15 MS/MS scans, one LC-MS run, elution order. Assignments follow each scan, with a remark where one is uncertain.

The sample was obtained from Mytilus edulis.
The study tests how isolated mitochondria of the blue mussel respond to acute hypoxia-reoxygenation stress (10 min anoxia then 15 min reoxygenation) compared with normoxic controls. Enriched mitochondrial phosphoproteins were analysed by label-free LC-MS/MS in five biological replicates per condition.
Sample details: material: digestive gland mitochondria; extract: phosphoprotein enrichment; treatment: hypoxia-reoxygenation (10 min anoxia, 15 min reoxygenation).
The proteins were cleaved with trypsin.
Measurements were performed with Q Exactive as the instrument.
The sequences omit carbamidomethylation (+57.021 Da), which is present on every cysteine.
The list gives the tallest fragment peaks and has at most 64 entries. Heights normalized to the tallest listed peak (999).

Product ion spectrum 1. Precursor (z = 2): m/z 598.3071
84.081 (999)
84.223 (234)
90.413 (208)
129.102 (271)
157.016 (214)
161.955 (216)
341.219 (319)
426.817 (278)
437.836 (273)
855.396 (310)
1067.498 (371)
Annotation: 341.219 [y3 +PPK], 1067.498 [y13], 855.396 [b11], 129.102 [y1-H2O], 84.081 [immonium K-NH3]
Best hit: KGGGGAPSEGGPPK (prob. 60%); else none of these (prob. 40%)

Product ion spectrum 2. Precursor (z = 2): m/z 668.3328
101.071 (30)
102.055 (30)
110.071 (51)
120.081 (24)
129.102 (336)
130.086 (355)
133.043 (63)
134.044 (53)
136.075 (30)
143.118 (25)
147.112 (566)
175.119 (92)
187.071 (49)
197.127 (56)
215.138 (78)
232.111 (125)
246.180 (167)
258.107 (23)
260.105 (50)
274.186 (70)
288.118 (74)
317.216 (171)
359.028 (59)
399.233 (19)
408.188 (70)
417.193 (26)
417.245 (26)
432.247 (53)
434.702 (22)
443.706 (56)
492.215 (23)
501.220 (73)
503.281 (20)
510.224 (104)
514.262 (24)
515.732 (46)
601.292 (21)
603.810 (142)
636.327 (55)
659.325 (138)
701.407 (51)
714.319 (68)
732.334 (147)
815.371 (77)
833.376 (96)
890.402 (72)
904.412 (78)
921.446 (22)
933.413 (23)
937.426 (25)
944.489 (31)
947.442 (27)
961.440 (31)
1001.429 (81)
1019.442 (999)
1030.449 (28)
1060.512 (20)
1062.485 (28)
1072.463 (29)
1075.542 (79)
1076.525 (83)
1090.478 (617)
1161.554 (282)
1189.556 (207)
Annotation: 147.112 [y1 +K], 246.180 [y2 +V], 317.216 [y3 +A], 432.247 [y4 +D], 503.281 [y5 +A], 937.426 [y9], 603.810 [y11++ +IR], 399.233 [b3 +EIR], 514.262 [b4 +D], 601.292 [b5 +S], 732.334 [b6 +M], 833.376 [b7 +T], 417.193 [b7++], 904.412 [b8 +A], 1019.442 [b9 +D], 510.224 [b9++], 1090.478 [b10 +A], 1189.556 [b11 +V], 129.102 [y1-H2O], 130.086 [y1-NH3], 714.319 [b6-H2O], 815.371 [b7-H2O], 408.188 [b7-H2O++], 443.706 [b8-H2O++], 1001.429 [b9-H2O], 501.220 [b9-H2O++], 1072.463 [b10-H2O], 102.055 [a1], 215.138 [a2], 1062.485 [a10], 1161.554 [a11], 659.325 [parent-H2O++], 187.071 [internal AD], 258.107 [internal ADA], 288.118 [internal TAD]
Best hit: EIRDSMTADAVK (prob. 99%)
Chemical formula: C54H94N16O21S
Precursor error: +0.8 ppm
Protein: pyruvate carboxylase (MEDL_25754, A0A8S3RTJ0)

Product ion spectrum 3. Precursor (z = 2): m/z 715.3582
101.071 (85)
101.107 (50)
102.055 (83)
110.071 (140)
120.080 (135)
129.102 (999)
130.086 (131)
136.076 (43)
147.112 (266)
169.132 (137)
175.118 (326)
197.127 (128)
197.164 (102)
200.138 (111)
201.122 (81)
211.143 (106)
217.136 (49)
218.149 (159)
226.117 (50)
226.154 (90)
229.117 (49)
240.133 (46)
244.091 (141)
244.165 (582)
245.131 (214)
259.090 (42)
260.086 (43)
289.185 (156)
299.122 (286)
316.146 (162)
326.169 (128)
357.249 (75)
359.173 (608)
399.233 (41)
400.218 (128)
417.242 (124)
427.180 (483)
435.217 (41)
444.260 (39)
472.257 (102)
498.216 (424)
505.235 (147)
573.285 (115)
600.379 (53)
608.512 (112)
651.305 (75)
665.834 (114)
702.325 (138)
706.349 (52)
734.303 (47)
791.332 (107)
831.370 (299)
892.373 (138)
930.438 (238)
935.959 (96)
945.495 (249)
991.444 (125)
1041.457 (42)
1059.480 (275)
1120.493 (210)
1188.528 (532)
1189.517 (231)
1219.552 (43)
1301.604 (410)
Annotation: 175.118 [y1 +R], 573.285 [y4 +NFH], 702.325 [y5 +E], 831.370 [y6 +E], 930.438 [y7 +V], 1059.480 [y8 +E], 1188.528 [y9 +E], 1301.604 [y10 +L], 651.305 [y10++], 101.107 [a1], 706.349 [parent-H2O++], 102.055 [immonium E], 110.071 [immonium H], 120.080 [immonium F]
Best hit: KLEEVEENFHR (prob. 99%)
Chemical formula: C62H96N18O21
Precursor error: +1.5 ppm
Protein: pyruvate carboxylase (MEDL_25754, A0A8S3RTJ0)

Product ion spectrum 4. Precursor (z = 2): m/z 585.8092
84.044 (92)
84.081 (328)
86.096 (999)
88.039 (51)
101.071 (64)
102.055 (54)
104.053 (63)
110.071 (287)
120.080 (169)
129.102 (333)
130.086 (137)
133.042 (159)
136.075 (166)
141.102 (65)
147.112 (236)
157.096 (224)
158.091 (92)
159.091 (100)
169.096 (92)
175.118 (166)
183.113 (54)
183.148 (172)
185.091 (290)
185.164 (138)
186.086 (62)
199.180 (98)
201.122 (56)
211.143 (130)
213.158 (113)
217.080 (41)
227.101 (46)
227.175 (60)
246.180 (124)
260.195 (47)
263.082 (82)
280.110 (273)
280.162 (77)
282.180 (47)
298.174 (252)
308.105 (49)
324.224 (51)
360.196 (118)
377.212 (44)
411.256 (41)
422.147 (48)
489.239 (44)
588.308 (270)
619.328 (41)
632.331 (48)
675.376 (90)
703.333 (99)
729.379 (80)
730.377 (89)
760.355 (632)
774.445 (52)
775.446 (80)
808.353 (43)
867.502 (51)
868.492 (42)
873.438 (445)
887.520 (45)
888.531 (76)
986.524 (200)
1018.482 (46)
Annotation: 175.118 [y1 +R], 360.196 [y3 +GQ], 489.239 [y4 +E], 588.308 [y5 +V], 703.333 [y6 +D], 760.355 [y7 +G], 873.438 [y8 +L], 986.524 [y9 +L], 185.091 [b2 +SP], 298.174 [b3 +L], 411.256 [b4 +L], 158.091 [y1-NH3], 280.162 [b3-H2O], 157.096 [a2], 183.148 [internal PL-CO], 186.086 [internal GQ], 199.180 [internal LL-CO], 211.143 [internal PL], 227.175 [internal LL], 324.224 [internal PLL], 84.044 [immonium E-H2O], 86.096 [immonium L/I], 88.039 [immonium D], 101.071 [immonium Q], 102.055 [immonium E]
Best hit: SPLLGDVEGQR (prob. 99%)
Chemical formula: C49H83N15O18
Precursor error: -0.2 ppm
Protein: STARD3 (MEDL_2537, A0A8S3PTJ2)

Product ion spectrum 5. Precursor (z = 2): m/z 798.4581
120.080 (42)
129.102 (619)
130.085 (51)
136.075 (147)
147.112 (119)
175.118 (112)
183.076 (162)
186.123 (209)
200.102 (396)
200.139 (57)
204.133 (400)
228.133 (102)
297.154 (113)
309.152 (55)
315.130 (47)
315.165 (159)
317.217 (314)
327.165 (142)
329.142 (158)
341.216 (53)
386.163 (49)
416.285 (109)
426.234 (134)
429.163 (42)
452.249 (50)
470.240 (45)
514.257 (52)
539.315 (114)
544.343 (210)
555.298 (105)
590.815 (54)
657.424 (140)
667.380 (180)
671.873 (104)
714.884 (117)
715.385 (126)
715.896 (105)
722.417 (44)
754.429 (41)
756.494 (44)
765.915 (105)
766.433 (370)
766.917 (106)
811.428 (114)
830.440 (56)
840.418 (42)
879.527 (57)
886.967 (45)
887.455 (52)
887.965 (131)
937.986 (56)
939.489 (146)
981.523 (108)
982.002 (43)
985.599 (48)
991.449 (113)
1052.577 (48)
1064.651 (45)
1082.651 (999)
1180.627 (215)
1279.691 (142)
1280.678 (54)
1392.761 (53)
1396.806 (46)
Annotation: 147.112 [y1 +K], 204.133 [y2 +G], 317.217 [y3 +I], 416.285 [y4 +V], 544.343 [y6 +GA], 657.424 [y7 +L], 756.494 [y8 +V], 985.599 [y10 +TQ], 1082.651 [y11 +P], 1396.806 [y14 +EGK], 200.102 [b2 +AQ], 329.142 [b3 +E], 386.163 [b4 +G], 514.257 [b5 +K], 840.418 [b8 +PTQ], 939.489 [b9 +V], 1052.577 [b10 +L], 555.298 [b11++ +G], 1180.627 [b12 +A], 590.815 [b12++], 1279.691 [b13 +V], 129.102 [y1-H2O], 130.085 [y1-NH3], 186.123 [y2-H2O], 1064.651 [y11-H2O], 754.429 [y15-NH3++], 183.076 [b2-NH3], 200.139 [internal QV-CO], 228.133 [internal QV], 297.154 [internal EGK-H2O], 309.152 [internal PTQ-H2O], 315.130 [internal QEG], 315.165 [internal EGK], 327.165 [internal PTQ], 341.216 [internal QVL], 426.234 [internal PTQV], 539.315 [internal PTQVL]
Best hit: AQEGKPTQVLGAVIGK (prob. 99%)
Chemical formula: C70H122N20O22
Precursor error: -1.6 ppm
Protein: COP9 signalosome complex subunit 6 (MEDL_37643, A0A8S3T1L2)

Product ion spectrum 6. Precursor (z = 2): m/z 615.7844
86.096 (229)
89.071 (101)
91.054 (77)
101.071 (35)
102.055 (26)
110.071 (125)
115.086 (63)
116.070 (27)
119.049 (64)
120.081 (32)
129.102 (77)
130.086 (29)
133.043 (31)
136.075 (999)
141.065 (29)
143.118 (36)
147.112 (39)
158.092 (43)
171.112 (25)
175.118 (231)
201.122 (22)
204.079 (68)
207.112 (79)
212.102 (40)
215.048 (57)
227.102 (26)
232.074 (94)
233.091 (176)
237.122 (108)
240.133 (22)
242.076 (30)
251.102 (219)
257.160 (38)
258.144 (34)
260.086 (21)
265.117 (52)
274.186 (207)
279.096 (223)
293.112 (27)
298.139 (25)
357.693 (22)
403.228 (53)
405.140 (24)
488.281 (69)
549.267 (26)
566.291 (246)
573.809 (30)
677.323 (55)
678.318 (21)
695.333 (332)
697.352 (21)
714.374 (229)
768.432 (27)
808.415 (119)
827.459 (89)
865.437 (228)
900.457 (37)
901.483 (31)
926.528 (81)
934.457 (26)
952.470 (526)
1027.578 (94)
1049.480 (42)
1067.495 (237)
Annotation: 175.118 [y1 +R], 274.186 [y2 +V], 403.228 [y3 +E], 566.291 [y4 +Y], 695.333 [y5 +E], 808.415 [y6 +L], 865.437 [y7 +G], 952.470 [y8 +S], 1067.495 [y9 +D], 279.096 [b2 +YD], 158.092 [y1-NH3], 257.160 [y2-NH3], 549.267 [y4-NH3], 677.323 [y5-H2O], 934.457 [y8-H2O], 1049.480 [y9-H2O], 405.140 [b4-H2O], 251.102 [a2], 143.118 [internal GL-CO], 171.112 [internal GL], 240.133 [internal SGL-H2O], 242.076 [internal DSG-H2O], 258.144 [internal SGL], 260.086 [internal DSG], 265.117 [internal EY-CO], 293.112 [internal EY], 86.096 [immonium L/I], 102.055 [immonium E], 136.075 [immonium Y]
Best hit: YDSGLEYEVR (prob. 99%)
Chemical formula: C54H79N13O20
Precursor error: -1.8 ppm
Protein: Transgelin (MEDL_50287, A0A8S3UAI8)
Likely also present: ACAYTNHTVLPEALER/3 at m/z 615.64, with 232.074 [b2], 488.281 [y4], 714.374 [y6], 827.459 [y7], 926.528 [y8], 1027.578 [y9]

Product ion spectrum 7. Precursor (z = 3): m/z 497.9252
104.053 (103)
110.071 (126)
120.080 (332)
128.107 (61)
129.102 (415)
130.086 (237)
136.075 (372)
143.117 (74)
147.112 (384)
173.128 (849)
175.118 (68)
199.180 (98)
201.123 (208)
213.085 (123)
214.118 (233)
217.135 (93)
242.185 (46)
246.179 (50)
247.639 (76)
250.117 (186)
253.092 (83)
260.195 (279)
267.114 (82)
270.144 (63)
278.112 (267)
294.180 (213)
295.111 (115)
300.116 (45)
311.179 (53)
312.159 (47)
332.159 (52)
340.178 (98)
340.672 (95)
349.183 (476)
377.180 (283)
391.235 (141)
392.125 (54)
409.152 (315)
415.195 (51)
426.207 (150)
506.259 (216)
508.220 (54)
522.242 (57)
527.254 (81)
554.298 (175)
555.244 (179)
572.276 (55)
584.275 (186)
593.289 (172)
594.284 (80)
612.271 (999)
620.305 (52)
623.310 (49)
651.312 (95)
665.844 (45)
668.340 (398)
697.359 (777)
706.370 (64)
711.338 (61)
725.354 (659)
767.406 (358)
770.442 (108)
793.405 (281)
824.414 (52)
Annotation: 147.112 [y1 +K], 260.195 [y2 +I], 391.235 [y3 +M], 554.298 [y4 +Y], 668.340 [y5 +N], 767.406 [y6 +V], 311.179 [b3 +GPR], 426.207 [b4 +D], 555.244 [b5 +E], 612.271 [b6 +G], 725.354 [b7 +I], 824.414 [b8 +V], 129.102 [y1-H2O], 130.086 [y1-NH3], 242.185 [y2-H2O], 651.312 [y5-NH3], 527.254 [a5], 584.275 [a6], 697.359 [a7], 377.180 [internal VNY], 409.152 [internal NYM], 508.220 [internal VNYM], 104.053 [immonium M], 136.075 [immonium Y]
Best hit: GPRDEGIVNYMIK (prob. 99%)
Chemical formula: C65H106N18O20S
Precursor error: -0.9 ppm
Protein: Protein disulfide-isomerase (MEDL_18638, A0A8S3RB33)

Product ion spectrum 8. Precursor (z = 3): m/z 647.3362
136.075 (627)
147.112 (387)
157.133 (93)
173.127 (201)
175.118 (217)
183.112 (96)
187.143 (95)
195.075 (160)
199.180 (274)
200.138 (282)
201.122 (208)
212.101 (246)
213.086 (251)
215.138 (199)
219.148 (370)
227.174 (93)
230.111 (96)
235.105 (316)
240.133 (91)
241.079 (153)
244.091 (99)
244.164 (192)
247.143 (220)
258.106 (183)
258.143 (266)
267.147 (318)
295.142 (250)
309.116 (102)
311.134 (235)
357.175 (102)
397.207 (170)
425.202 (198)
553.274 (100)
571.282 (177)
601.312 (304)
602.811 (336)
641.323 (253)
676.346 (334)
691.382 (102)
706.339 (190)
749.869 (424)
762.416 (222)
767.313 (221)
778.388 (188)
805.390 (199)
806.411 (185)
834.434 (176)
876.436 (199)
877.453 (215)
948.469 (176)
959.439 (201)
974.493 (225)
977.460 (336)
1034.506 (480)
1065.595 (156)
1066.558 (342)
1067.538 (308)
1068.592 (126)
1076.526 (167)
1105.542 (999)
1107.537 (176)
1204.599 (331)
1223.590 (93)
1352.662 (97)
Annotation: 147.112 [y1 +K], 876.436 [y7], 1034.506 [y9 +GT], 1105.542 [y10 +A], 553.274 [y10++], 1204.599 [y11 +V], 602.811 [y11++], 676.346 [y12++ +F], 749.869 [y13++ +F], 806.411 [y14++ +I], 258.106 [b2 +QE], 258.143 [y2-H2O], 241.079 [b2-NH3], 311.134 [b3-H2O], 425.202 [b4-NH3], 571.282 [b5-H2O], 230.111 [a2], 641.323 [parent-H2O+++]
Best hit: QEAIFFVAGTSREEVEK (prob. 90%)
Chemical formula: C86H134N22O29
Precursor error: +9.3 ppm
Protein: HSP90B (MEDL_30224, A0A8S3SEB5)

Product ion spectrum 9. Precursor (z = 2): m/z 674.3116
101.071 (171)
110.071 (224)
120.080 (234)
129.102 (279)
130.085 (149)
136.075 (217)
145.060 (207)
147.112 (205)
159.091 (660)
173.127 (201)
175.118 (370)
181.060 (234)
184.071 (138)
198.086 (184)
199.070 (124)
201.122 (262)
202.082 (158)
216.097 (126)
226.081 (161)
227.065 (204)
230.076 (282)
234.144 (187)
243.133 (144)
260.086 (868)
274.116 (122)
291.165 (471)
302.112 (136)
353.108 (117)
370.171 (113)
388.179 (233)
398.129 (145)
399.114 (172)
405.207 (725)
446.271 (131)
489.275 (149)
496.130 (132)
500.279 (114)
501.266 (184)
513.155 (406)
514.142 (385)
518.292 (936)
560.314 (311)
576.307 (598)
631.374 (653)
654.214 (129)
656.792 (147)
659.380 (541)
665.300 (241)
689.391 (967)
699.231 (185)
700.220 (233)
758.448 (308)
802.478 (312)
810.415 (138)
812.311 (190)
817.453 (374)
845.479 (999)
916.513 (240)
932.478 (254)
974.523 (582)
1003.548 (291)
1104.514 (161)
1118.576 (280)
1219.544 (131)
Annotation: 147.112 [y1 +K], 234.144 [y2 +S], 291.165 [y3 +G], 405.207 [y4 +N], 518.292 [y5 +L], 631.374 [y6 +I], 817.453 [y7 +W], 932.478 [y8 +D], 1219.544 [y11 +DGD], 129.102 [y1-H2O], 130.085 [y1-NH3], 388.179 [y4-NH3], 500.279 [y5-H2O], 501.266 [y5-NH3], 226.081 [b2-H2O], 227.065 [b2-NH3], 398.129 [b4-H2O], 399.114 [b4-NH3], 513.155 [b5-H2O], 514.142 [b5-NH3], 699.231 [b6-H2O], 700.220 [b6-NH3], 812.311 [b7-H2O], 101.071 [a1], 216.097 [a2], 665.300 [parent-H2O++], 274.116 [internal DW-CO], 302.112 [internal DW], 159.091 [immonium W]
Best hit: QDGDDWILNGSK (prob. 99%)
Chemical formula: C57H86N16O22
Precursor error: -1.2 ppm
Likely also present: SGDLESVVNGTIR/2 at m/z 673.85, with 145.060 [b2], 175.118 [y1], 260.086 [b3], 446.271 [y4], 560.314 [y5], 659.380 [y6], 758.448 [y7], 845.479 [y8], 974.523 [y9]

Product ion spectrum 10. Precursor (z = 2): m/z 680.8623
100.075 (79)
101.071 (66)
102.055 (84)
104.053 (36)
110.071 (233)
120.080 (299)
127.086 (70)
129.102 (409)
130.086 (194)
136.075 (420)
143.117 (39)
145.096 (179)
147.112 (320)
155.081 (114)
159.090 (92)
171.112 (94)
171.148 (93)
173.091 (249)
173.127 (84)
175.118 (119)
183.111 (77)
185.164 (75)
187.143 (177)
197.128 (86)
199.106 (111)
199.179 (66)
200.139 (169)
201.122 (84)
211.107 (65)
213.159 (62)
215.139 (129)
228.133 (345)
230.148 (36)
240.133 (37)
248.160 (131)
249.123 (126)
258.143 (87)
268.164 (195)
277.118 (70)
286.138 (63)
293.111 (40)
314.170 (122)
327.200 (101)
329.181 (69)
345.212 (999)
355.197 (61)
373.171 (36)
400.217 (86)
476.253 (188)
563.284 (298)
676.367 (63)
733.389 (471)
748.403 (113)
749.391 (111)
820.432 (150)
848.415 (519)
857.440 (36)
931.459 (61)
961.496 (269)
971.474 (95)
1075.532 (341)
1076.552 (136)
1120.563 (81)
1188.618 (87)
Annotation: 147.112 [y1 +K], 248.160 [y2 +T], 345.212 [y3 +P], 476.253 [y4 +M], 563.284 [y5 +S], 676.367 [y6 +I], 733.389 [y7 +G], 848.415 [y8 +D], 961.496 [y9 +L], 1075.532 [y10 +N], 1188.618 [y11 +L], 173.091 [b2 +AT], 400.217 [b4 +LN], 129.102 [y1-H2O], 130.086 [y1-NH3], 230.148 [y2-H2O], 327.200 [y3-H2O], 155.081 [b2-H2O], 268.164 [b3-H2O], 145.096 [a2], 143.117 [internal GI-CO], 171.112 [internal GI], 173.127 [internal IS-CO], 183.111 [internal IS-H2O], 187.143 [internal TL-CO], 197.128 [internal TL-H2O], 199.106 [internal PT], 200.139 [internal LN-CO], 201.122 [internal IS], 215.139 [internal TL], 228.133 [internal LN], 240.133 [internal GIS-H2O], 258.143 [internal GIS], 286.138 [internal LDG], 329.181 [internal TLN], 373.171 [internal DGIS], 104.053 [immonium M]
Best hit: ATLNLDGISMPTK (prob. 99%)
Chemical formula: C58H101N15O20S
Precursor error: +2.4 ppm
Protein: DUOX (MEDL_49121, A0A8S3TS27)

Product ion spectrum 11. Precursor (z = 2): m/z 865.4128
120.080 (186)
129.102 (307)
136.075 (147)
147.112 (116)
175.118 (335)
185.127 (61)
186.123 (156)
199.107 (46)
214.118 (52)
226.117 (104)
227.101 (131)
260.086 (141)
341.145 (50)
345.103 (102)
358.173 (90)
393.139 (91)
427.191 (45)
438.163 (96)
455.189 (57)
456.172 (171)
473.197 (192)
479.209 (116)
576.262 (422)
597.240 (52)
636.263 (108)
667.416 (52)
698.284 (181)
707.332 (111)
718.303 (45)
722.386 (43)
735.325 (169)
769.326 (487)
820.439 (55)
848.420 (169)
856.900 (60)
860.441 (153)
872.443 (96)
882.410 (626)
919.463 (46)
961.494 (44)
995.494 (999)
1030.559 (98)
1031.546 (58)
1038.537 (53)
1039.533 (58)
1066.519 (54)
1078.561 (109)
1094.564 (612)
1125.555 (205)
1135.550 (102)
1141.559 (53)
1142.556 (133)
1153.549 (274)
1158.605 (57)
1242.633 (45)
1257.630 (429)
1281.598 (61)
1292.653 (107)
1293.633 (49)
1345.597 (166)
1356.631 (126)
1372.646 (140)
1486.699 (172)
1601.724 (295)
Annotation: 175.118 [y1 +R], 597.240 [y4 +CFD], 698.284 [y5 +T], 769.326 [y6 +A], 882.410 [y7 +I], 995.494 [y8 +I], 1094.564 [y9 +V], 1257.630 [y10 +Y], 1372.646 [y11 +D], 1486.699 [y12 +N], 1601.724 [y13 +D], 358.173 [b3 +KDN], 473.197 [b4 +D], 636.263 [b5 +Y], 735.325 [b6 +V], 848.420 [b7 +I], 961.494 [b8 +I], 1293.633 [b11 +ATC], 226.117 [b2-H2O], 227.101 [b2-NH3], 341.145 [b3-NH3], 455.189 [b4-H2O], 456.172 [b4-NH3], 718.303 [b6-NH3], 707.332 [a6], 856.900 [parent-NH3++], 185.127 [internal IA], 345.103 [internal DND], 393.139 [internal NDY], 120.080 [immonium F], 136.075 [immonium Y]
Best hit: KDNDYVIIATCFDR (prob. 99%)
Chemical formula: C75H116N20O25S
Precursor error: -1.8 ppm

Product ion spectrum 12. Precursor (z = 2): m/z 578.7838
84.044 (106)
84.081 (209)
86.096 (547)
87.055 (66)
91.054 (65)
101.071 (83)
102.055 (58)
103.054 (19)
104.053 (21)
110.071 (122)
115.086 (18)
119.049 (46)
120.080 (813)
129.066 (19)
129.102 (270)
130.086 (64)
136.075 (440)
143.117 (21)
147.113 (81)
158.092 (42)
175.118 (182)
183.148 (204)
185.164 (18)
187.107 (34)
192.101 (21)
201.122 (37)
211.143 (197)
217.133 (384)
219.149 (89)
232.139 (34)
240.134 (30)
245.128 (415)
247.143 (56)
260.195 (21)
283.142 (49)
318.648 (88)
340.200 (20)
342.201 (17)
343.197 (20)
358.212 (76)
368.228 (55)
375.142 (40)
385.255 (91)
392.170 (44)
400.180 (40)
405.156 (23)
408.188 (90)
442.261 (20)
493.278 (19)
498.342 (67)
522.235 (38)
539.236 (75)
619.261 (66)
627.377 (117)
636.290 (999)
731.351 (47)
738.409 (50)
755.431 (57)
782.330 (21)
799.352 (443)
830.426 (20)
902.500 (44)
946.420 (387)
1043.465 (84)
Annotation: 175.118 [y1 +R], 232.139 [y2 +G], 392.170 [y3 +C], 539.236 [y4 +F], 636.290 [y5 +P], 318.648 [y5++], 799.352 [y6 +Y], 400.180 [y6++], 946.420 [y7 +F], 1043.465 [y8 +P], 522.235 [y8++], 211.143 [b2 +LP], 358.212 [b3 +F], 158.092 [y1-NH3], 375.142 [y3-NH3], 619.261 [y5-NH3], 782.330 [y6-NH3], 340.200 [b3-H2O], 183.148 [a2], 217.133 [internal PF-CO], 245.128 [internal PF], 405.156 [internal PFC], 408.188 [internal PFY], 86.096 [immonium L/I], 120.080 [immonium F], 136.075 [immonium Y]
Best hit: LPFYPFCGR (prob. 99%)
Chemical formula: C56H77N13O12S
Precursor error: -0.4 ppm
Protein: Vitellogenin (MEDL_8662, A0A8S3QDI8)

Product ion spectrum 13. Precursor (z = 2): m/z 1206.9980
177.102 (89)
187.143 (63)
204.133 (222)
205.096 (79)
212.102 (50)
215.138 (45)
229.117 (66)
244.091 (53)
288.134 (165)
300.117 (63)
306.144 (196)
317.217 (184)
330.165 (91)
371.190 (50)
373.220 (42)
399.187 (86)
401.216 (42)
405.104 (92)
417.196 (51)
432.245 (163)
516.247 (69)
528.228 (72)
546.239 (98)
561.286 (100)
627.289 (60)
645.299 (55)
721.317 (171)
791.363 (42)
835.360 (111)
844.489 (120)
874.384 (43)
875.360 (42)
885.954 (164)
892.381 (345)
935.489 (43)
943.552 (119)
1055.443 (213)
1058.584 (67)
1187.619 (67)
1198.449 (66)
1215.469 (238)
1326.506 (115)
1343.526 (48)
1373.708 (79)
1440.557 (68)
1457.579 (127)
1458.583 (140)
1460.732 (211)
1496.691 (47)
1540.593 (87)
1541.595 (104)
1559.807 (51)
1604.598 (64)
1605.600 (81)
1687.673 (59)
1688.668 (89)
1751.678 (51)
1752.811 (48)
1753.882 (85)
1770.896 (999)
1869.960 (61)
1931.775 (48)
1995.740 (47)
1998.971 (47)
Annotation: 204.133 [y2 +GK], 317.217 [y3 +L], 432.245 [y4 +D], 561.286 [y5 +E], 721.317 [y6 +C], 835.360 [y7 +N], 892.381 [y8 +G], 1055.443 [y9 +Y], 1215.469 [y10 +C], 1343.526 [y11 +Q], 1457.579 [y12 +N], 1604.598 [y13 +M[Oxidation]], 1751.678 [y14 +F], 205.096 [b2 +GF], 306.144 [b3 +T], 875.360 [y8-NH3], 1198.449 [y10-NH3], 1326.506 [y11-NH3], 1440.557 [y12-NH3], 1687.673 [y14-CH4SO], 288.134 [b3-H2O], 401.216 [b4-H2O], 516.247 [b5-H2O], 791.363 [b7-H2O], 177.102 [a2], 187.143 [internal TL-CO], 215.138 [internal TL], 229.117 [internal LD], 244.091 [internal DQ], 330.165 [internal TLD], 405.104 [internal CED], 1458.583 [y12 isotope], 1605.600 [y13 isotope], 1688.668 [y14-CH4SO isotope]
Best hit: GFTLDQFM[Oxidation]NQCYGNCEDLGK (prob. 99%)
Chemical formula: C101H149N27O36S3
Precursor error: -0.3 ppm

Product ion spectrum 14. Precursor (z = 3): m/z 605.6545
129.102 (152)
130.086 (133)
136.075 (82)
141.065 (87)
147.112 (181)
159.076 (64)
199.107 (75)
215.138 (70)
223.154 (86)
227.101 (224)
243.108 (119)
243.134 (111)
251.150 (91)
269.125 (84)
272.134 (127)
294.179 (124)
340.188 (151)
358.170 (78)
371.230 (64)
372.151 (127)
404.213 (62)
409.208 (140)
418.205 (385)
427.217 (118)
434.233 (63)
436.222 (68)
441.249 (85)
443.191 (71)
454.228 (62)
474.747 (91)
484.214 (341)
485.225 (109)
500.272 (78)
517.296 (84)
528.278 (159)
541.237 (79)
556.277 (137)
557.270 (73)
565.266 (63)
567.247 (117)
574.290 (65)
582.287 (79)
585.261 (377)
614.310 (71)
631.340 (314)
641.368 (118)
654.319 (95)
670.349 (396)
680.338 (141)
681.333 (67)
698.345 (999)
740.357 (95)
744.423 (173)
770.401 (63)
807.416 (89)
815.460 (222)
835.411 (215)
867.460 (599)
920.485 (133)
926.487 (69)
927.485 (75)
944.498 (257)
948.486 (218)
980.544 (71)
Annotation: 147.112 [y1 +K], 294.179 [y2 +F], 441.249 [y3 +F], 528.278 [y4 +S], 641.368 [y5 +L], 770.401 [y6 +E], 867.460 [y7 +P], 434.233 [y7++], 980.544 [y8 +L], 272.134 [b2 +RD], 484.214 [b4 +PD], 585.261 [b5 +T], 698.345 [b6 +I], 835.411 [b7 +H], 418.205 [b7++], 948.486 [b8 +L], 474.747 [b8++], 129.102 [y1-H2O], 130.086 [y1-NH3], 567.247 [b5-H2O], 680.338 [b6-H2O], 557.270 [a5], 670.349 [a6], 199.107 [internal PE-CO], 215.138 [internal TI], 223.154 [internal IH-CO], 227.101 [internal PE], 243.134 [internal EL], 251.150 [internal IH], 340.188 [internal LPE], 427.217 [internal PDTI], 574.290 [internal PELSF]
Best hit: RDPDTIHLPELSFFK (prob. 99%)
Chemical formula: C84H127N21O24
Precursor error: +3.0 ppm

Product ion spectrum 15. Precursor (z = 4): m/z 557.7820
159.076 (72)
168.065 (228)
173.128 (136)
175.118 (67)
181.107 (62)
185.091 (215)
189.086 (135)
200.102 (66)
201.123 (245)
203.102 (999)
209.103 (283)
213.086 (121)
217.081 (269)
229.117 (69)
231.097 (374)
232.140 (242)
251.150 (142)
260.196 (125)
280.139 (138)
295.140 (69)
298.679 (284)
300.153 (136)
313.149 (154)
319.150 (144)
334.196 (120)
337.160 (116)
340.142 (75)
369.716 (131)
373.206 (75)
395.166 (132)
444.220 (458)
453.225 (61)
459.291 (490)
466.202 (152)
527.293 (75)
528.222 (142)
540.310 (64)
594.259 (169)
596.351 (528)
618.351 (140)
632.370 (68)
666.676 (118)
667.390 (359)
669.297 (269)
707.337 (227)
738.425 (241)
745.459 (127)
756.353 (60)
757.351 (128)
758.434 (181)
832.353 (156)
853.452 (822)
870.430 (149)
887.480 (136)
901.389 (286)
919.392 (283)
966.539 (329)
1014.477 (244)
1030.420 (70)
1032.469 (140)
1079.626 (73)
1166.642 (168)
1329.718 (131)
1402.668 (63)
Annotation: 260.196 [y2 +LK], 459.291 [y4 +AQ], 596.351 [y5 +H], 298.679 [y5++], 667.390 [y6 +A], 334.196 [y6++], 738.425 [y7 +A], 369.716 [y7++], 853.452 [y8 +D], 966.539 [y9 +L], 1079.626 [y10 +L], 540.310 [y10++], 1166.642 [y11 +S], 1329.718 [y12 +Y], 527.293 [y14+++ +HL], 666.676 [y18+++], 231.097 [b2 +TE], 213.086 [b2-H2O], 203.102 [a2], 173.128 [internal SL-CO], 181.107 [internal AH-CO], 189.086 [internal ES-CO], 200.102 [internal AQ], 201.123 [internal SL], 209.103 [internal AH], 217.081 [internal ES], 229.117 [internal LD], 251.150 [internal HL], 280.139 [internal AAH], 300.153 [internal LDA], 337.160 [internal HAQ], 340.142 [internal MAH], 395.166 [internal DAAH], 453.225 [internal MAHL]
Best hit: TESEMAHLYSLLDAAHAQLK (prob. 99%)
Chemical formula: C97H154N26O32S
Precursor error: +2.1 ppm
Protein: TOM70 (MEDL_47687, A0A8S3U2T2)